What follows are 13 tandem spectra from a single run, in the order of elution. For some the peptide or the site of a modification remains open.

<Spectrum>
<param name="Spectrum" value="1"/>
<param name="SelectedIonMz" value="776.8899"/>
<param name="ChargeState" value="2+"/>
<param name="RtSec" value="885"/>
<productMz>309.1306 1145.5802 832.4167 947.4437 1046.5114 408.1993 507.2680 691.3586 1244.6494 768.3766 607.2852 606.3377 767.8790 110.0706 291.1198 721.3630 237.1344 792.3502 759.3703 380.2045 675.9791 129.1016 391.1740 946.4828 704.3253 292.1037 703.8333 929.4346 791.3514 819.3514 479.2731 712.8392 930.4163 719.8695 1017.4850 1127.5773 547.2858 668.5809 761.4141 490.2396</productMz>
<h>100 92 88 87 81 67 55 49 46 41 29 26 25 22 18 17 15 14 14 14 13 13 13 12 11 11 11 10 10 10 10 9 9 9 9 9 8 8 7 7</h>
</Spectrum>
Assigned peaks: 110.0706 immonium H, 129.1016 y1-H2O, 237.1344 internal HV, 291.1198 b3-H2O, 292.1037 b3-NH3, 309.1306 b3, 380.2045 a4, 391.1740 b4-NH3, 408.1993 b4, 479.2731 a5, 490.2396 b5-NH3, 507.2680 b5, 547.2858 y4, 606.3377 b6, 691.3586 y12 2+, 703.8333 b13 2+, 719.8695 y13 2+, 721.3630 b7, 767.8790 parent-H2O 2+, 768.3766 parent-NH3 2+, 832.4167 y7, 929.4346 y8-H2O, 930.4163 y8-NH3, 947.4437 y8, 1046.5114 y9, 1127.5773 y10-H2O, 1145.5802 y10, 1244.6494 y11
Best hit: NGHVVVN[+0.9840]GVERDEK 0.99
Error: +0.7 ppm

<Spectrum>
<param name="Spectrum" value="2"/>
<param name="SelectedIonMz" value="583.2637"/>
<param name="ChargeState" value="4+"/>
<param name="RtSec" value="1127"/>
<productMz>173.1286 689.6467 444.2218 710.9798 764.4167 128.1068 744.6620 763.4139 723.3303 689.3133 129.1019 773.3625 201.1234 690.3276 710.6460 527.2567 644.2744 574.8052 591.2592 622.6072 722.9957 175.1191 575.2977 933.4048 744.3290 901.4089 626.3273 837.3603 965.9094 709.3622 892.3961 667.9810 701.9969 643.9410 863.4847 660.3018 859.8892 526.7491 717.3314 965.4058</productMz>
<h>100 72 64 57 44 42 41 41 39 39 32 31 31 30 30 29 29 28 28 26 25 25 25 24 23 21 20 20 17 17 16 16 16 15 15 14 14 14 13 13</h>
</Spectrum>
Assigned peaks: 173.1286 a2, 175.1191 y1, 201.1234 b2, 444.2218 y4, 527.2567 y5-CH4SO, 591.2592 y5, 626.3273 y6-CH4SO, 643.9410 y16 3+, 644.2744 y16 3+ isotope, 690.3276 y6, 710.6460 y18 3+, 710.9798 y18 3+ isotope, 744.3290 y19 3+, 744.6620 y19 3+ isotope, 933.4048 y16-CH4SO 2+, 965.4058 y16 2+, 965.9094 y16 2+ isotope
Best hit: VTSIMNDKDEESKM[+31.9898]VM[+15.9949]PGDR 0.20 / VTSIM[+15.9949]NDKDEESKMVM[+31.9898]PGDR 0.10 / VTSIM[+15.9949]NDKDEESKM[+31.9898]VMPGDR 0.05
Too few site-determining ions to place the modification firmly.

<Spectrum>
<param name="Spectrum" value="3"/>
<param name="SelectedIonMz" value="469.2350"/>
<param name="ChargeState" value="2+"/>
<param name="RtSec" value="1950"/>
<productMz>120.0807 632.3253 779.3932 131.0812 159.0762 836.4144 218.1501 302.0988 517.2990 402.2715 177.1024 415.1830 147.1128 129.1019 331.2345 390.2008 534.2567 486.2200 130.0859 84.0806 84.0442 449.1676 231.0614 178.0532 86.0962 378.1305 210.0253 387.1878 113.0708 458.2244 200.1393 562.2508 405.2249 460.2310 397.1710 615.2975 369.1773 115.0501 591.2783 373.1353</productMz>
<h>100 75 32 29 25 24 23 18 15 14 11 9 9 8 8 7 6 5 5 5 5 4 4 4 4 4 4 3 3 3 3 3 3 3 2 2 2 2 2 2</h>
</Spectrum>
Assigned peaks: 84.0806 immonium K-NH3, 86.0962 immonium L/I, 120.0807 immonium F, 129.1019 y1-H2O, 130.0859 y1-NH3, 131.0812 a2, 147.1128 y1, 159.0762 b2, 200.1393 y2-H2O, 218.1501 y2, 231.0614 internal N[+0.9840]D, 302.0988 internal N[+0.9840]DA, 331.2345 y3, 378.1305 internal FN[+0.9840]D, 390.2008 y7 2+, 402.2715 y4, 415.1830 internal N[+0.9840]DAI, 449.1676 internal FN[+0.9840]DA, 460.2310 parent-H2O 2+, 517.2990 y5, 615.2975 y6-NH3, 632.3253 y6, 779.3932 y7, 836.4144 y8
Best hit: TGFN[+0.9840]DAIAK 0.99
Error: +0.2 ppm

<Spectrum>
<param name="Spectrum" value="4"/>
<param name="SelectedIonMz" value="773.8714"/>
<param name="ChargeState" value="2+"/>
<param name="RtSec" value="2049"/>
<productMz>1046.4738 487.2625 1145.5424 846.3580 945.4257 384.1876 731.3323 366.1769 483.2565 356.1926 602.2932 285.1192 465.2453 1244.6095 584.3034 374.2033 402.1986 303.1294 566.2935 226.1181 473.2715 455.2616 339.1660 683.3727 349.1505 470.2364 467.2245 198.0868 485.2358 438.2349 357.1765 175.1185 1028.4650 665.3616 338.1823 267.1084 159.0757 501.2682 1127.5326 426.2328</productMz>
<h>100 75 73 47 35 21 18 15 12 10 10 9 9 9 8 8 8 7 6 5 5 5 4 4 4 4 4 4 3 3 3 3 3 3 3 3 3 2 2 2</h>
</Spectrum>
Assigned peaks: 159.0757 b2, 175.1185 y1, 198.0868 b3-H2O, 285.1192 b4-H2O, 303.1294 b4, 374.2033 a5, 384.1876 b5-H2O, 402.1986 b5, 470.2364 y4-NH3, 473.2715 a6, 483.2565 b6-H2O, 487.2625 y4, 501.2682 b6, 584.3034 b7-H2O, 602.2932 y5, 683.3727 b8-H2O, 731.3323 y6, 846.3580 y7, 945.4257 y8, 1028.4650 y9-H2O, 1046.4738 y9, 1127.5326 y10-H2O, 1145.5424 y10, 1244.6095 y11
Best hit: GTGSVVTVDQ[+0.9840]DPNTR 0.99
Error: +0.8 ppm

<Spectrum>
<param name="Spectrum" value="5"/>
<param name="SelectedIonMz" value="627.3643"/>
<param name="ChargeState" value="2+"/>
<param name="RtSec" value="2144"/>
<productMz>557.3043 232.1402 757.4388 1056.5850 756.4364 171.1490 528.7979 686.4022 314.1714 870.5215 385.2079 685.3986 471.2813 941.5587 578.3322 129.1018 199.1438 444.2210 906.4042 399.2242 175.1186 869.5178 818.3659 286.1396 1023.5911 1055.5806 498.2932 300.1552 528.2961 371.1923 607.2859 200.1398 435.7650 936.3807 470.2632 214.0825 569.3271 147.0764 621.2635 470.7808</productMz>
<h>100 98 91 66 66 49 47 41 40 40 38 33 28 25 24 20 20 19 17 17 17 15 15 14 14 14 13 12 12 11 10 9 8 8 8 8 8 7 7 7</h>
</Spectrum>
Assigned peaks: 171.1490 a2, 175.1186 y1, 199.1438 b2, 200.1398 internal AK, 232.1402 y2, 286.1396 internal VN[+0.9840]A, 300.1552 internal N[+0.9840]AL, 314.1714 b3, 371.1923 internal N[+0.9840]ALA, 385.2079 b4, 399.2242 internal VN[+0.9840]AL, 470.7808 y9 2+, 498.2932 b5, 528.2961 y10 2+, 557.3043 y5, 569.3271 b6, 685.3986 y6, 756.4364 y7, 869.5178 y8, 1055.5806 y10
Best hit: VVN[+0.9840]ALAKPIDGR 0.99
Error: +0.1 ppm

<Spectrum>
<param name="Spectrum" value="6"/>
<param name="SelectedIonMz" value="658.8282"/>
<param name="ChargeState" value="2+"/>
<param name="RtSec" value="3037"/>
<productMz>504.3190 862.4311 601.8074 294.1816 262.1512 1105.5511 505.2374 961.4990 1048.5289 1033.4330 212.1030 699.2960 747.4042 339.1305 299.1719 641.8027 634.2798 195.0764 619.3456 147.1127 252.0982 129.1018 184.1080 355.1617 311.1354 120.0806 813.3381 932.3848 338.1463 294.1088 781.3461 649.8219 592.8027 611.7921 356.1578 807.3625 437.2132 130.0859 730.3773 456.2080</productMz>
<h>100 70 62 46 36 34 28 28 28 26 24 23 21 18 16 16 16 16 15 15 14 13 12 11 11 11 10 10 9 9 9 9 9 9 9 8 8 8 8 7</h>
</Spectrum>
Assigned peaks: 120.0806 immonium F, 129.1018 y1-H2O, 130.0859 y1-NH3, 147.1127 y1, 184.1080 a2, 195.0764 b2-NH3, 212.1030 b2, 252.0982 b3-NH3, 294.1816 y2, 338.1463 b4-H2O, 339.1305 b4-NH3, 356.1578 b4, 437.2132 b5-H2O, 456.2080 internal PGSVN[+0.9840], 504.3190 y4, 592.8027 y11-H2O 2+, 601.8074 y11 2+, 619.3456 y5, 649.8219 parent-H2O 2+, 730.3773 y6-NH3, 747.4042 y6, 813.3381 b8, 862.4311 y7, 961.4990 y8, 1048.5289 y9, 1105.5511 y10
Best hit: NPGSVN[+0.9840]QDPIFK 0.98
Error: +0.8 ppm

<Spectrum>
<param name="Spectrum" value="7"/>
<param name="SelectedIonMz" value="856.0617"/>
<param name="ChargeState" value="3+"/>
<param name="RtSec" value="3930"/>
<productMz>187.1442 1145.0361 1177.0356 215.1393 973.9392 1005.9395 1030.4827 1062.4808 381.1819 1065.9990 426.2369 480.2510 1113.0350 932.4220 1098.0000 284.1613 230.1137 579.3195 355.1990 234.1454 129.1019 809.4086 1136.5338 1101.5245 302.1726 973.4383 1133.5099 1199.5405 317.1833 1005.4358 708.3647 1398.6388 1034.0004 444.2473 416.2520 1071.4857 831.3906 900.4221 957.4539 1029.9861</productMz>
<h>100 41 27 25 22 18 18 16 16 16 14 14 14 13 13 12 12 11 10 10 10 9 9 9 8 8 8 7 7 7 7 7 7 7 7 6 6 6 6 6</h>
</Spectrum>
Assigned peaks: 129.1019 y1-H2O, 187.1442 a2, 215.1393 b2, 230.1137 internal SAA, 234.1454 y2, 284.1613 b3-H2O, 302.1726 b3, 317.1833 y3-CH4SO, 355.1990 b4-H2O, 381.1819 y3, 416.2520 a5, 426.2369 b5-H2O, 444.2473 b5, 480.2510 y4, 579.3195 y5, 708.3647 y6, 809.4086 y7, 973.4383 y18-CH4SO 2+, 1005.4358 y18 2+
Best hit: TLSAALMSDAKFDGADM[+31.9898]TEVVM[+15.9949]SK 0.40

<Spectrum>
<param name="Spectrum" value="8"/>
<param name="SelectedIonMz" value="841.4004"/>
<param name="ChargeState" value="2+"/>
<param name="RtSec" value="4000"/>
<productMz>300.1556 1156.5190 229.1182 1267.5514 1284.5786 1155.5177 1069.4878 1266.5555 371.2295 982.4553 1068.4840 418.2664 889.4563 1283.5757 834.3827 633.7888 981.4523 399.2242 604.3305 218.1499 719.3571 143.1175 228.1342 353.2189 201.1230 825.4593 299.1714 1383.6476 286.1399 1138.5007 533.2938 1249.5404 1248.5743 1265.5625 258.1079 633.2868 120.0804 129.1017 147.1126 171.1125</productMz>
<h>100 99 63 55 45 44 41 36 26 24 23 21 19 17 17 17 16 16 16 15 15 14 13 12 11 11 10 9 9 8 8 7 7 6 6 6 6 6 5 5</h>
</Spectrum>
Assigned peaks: 120.0804 immonium F, 129.1017 y1-H2O, 143.1175 internal AV-CO, 147.1126 y1, 171.1125 internal AV, 201.1230 a2, 218.1499 y2, 228.1342 internal VQ, 229.1182 b2, 286.1399 internal N[+0.9840]AV, 299.1714 internal AVQ, 300.1556 b3, 371.2295 a4, 399.2242 b4, 418.2664 y4, 533.2938 y5, 604.3305 y6, 633.2868 y12-H2O 2+, 719.3571 y7, 834.3827 y8, 981.4523 y9, 1068.4840 y10, 1138.5007 y11-NH3, 1155.5177 y11, 1265.5625 y12-H2O, 1266.5555 y12-NH3, 1267.5514 y12-NH3 isotope, 1283.5757 y12
Best hit: LN[+0.9840]AVQSSFDDADSIAK 0.98
Error: +1.2 ppm

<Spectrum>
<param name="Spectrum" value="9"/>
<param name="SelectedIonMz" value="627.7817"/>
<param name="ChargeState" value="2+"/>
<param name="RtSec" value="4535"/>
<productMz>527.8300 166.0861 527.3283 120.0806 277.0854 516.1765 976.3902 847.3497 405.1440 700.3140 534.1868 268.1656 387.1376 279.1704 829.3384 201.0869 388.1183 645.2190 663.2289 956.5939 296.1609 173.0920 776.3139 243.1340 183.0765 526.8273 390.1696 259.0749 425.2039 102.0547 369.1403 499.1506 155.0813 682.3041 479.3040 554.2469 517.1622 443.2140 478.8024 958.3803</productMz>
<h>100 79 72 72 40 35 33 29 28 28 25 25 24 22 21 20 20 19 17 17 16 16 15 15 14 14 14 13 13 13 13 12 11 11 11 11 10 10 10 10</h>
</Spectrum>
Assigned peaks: 102.0547 a1, 120.0806 immonium F, 166.0861 y1, 173.0920 a2, 183.0765 b2-H2O, 201.0869 b2, 243.1340 internal IQ[+0.9840], 259.0749 internal M[+15.9949]E-H2O, 277.0854 internal M[+15.9949]E, 279.1704 y2, 296.1609 b3-H2O, 390.1696 internal M[+15.9949]EL, 405.1440 internal EQM[+15.9949], 425.2039 b4-H2O, 443.2140 b4, 534.1868 internal Q[+0.9840]EQM[+15.9949], 554.2469 b5-H2O, 682.3041 b6-H2O, 700.3140 b6, 829.3384 b7-H2O, 847.3497 b7, 958.3803 b8-H2O, 976.3902 b8
Best hit: EAIQ[+0.9840]EQM[+15.9949]ELF 0.99
Error: +0.2 ppm

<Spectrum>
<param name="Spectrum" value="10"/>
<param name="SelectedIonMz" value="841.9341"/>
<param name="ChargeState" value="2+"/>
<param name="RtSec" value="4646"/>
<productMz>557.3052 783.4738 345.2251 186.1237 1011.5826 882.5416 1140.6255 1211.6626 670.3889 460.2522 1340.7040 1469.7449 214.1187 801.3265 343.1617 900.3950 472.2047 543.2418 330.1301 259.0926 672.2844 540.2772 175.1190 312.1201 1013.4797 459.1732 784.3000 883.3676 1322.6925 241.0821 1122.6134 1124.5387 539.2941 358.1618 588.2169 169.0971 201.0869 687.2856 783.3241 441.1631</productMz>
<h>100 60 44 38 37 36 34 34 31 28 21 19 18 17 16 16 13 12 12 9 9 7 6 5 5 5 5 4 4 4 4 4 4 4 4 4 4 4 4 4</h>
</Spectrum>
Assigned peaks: 175.1190 y1, 186.1237 a2, 201.0869 internal EA, 214.1187 b2, 241.0821 internal EE-H2O, 259.0926 internal EE, 312.1201 internal EEA-H2O, 330.1301 internal EEA, 343.1617 b3, 345.2251 y3, 358.1618 internal VEE, 459.1732 internal EEAE, 460.2522 y4, 472.2047 b4, 540.2772 y5-NH3, 543.2418 b5, 557.3052 y5, 670.3889 y6, 672.2844 b6, 783.4738 y7, 784.3000 b7-NH3, 801.3265 b7, 882.5416 y8, 883.3676 b8-NH3, 900.3950 b8, 1011.5826 y9, 1013.4797 b9, 1122.6134 y10-H2O, 1140.6255 y10, 1211.6626 y11, 1322.6925 y12-H2O, 1340.7040 y12, 1469.7449 y13
Best hit: NVEEAEEVILPN[+0.9840]GIR 0.99
Error: +0.8 ppm

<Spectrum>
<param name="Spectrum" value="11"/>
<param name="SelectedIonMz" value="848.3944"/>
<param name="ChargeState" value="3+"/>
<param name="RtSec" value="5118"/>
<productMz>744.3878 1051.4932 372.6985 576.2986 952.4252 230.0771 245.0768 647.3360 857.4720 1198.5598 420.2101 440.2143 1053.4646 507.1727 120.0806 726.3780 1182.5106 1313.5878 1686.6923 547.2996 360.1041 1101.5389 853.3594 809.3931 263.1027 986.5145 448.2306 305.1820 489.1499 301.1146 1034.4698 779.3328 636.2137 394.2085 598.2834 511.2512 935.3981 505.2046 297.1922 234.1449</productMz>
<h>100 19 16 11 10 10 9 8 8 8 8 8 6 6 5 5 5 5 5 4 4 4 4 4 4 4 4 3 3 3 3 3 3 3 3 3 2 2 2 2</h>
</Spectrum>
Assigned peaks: 120.0806 immonium F, 230.0771 b2, 234.1449 y2, 245.0768 internal DE, 263.1027 internal FD, 301.1146 b3, 305.1820 y3, 360.1041 internal DED, 372.6985 y8 2+, 420.2101 y4, 440.2143 internal PAGVD, 448.2306 internal PHNV, 489.1499 internal DEDE, 505.2046 b5, 507.1727 internal FDED, 511.2512 internal PAGVDA, 547.2996 internal PHNVV, 576.2986 y6, 647.3360 y7, 726.3780 y8-H2O, 744.3878 y8, 779.3328 b14 2+, 853.3594 b8, 857.4720 y9, 935.3981 b9-NH3, 952.4252 b9, 986.5145 y10, 1034.4698 b10-NH3, 1051.4932 b10, 1101.5389 y11, 1198.5598 b11, 1313.5878 b12, 1686.6923 b15
Best hit: N[+0.9840]NAGFPHNVVFDEDEIPAGVDASK 0.50 / NN[+0.9840]AGFPHNVVFDEDEIPAGVDASK 0.45
Too few site-determining ions to place the modification firmly.

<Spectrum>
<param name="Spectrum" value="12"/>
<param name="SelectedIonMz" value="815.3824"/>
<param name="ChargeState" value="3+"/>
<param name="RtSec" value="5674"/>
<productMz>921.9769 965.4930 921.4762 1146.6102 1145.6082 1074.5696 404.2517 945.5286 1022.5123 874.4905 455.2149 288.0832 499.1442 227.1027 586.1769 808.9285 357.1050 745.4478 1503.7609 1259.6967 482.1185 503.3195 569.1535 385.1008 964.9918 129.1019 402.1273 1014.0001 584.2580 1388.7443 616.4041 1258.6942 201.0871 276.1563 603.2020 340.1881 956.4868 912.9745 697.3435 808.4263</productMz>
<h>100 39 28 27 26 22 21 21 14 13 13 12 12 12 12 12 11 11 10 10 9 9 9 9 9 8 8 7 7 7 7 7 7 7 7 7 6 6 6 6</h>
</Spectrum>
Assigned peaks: 129.1019 y1-H2O, 201.0871 internal AE, 227.1027 internal PE, 276.1563 y2, 288.0832 b3, 340.1881 internal PEL, 385.1008 b4-NH3, 402.1273 b4, 404.2517 y3, 455.2149 internal PELD, 499.1442 b5-NH3, 503.3195 y4, 584.2580 internal PELDE, 586.1769 b6-NH3, 603.2020 b6, 616.4041 y5, 697.3435 internal PELDEL, 745.4478 y6, 808.4263 y14 2+, 874.4905 y7, 921.4762 y16 2+, 945.5286 y8, 956.4868 y17-NH3 2+, 964.9918 y17 2+, 1074.5696 y9, 1145.6082 y10, 1146.6102 y10 isotope, 1258.6942 y11, 1259.6967 y11 isotope
Best hit: N[+0.9840]GDNNSPELDELAEAEELVKEK 0.95
Error: +0.6 ppm

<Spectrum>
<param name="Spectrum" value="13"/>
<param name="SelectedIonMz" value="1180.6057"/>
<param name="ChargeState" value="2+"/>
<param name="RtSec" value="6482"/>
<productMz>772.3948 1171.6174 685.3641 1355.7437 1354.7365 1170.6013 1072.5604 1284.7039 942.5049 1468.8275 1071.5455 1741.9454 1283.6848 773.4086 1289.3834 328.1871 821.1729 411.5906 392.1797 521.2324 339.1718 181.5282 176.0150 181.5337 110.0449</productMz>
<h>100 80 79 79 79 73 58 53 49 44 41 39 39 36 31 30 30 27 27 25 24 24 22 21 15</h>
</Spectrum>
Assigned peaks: none made
Best hit: not identified

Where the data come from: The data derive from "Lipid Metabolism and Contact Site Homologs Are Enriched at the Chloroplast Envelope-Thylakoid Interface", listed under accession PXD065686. Sample organism: Lathyrus oleraceus. Experimental condition: material: chloroplast membrane fraction; extract: sucrose gradient membrane fraction, in-gel tryptic digest. Digest: trypsin. MS/MS acquired on Orbitrap Eclipse.